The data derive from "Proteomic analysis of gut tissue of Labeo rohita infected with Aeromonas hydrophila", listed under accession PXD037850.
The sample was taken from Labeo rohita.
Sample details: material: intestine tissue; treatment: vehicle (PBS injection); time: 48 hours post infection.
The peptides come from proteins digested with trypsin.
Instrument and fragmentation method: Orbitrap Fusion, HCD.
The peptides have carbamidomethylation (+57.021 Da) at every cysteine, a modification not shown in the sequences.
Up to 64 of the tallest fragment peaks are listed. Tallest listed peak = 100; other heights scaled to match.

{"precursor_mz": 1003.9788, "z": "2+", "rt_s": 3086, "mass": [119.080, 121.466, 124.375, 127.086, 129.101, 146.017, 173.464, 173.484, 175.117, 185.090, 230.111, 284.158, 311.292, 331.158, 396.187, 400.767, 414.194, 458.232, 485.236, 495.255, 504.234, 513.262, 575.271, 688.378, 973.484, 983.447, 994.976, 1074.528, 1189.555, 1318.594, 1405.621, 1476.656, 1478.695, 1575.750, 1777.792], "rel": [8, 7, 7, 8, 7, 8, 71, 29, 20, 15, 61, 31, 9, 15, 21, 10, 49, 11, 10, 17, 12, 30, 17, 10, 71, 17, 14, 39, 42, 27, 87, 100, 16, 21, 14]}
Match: TQTTVASEDTPTSLAEAER (prob. 99%)
Theoretical neutral mass: 2005.9440 Da
Precursor error: -0.5 ppm
Intensity explained: 61%
Bonds covered: 11 of 18
Assignments: {"1476.656": "y14", "1405.621": "y13", "973.484": "y9", "230.111": "b2", "414.194": "b4-18", "1189.555": "y11", "1074.528": "y10", "513.262": "b5-18", "1318.594": "y12", "175.117": "y1", "575.271": "y5", "331.158": "b3", "504.234": "y4"}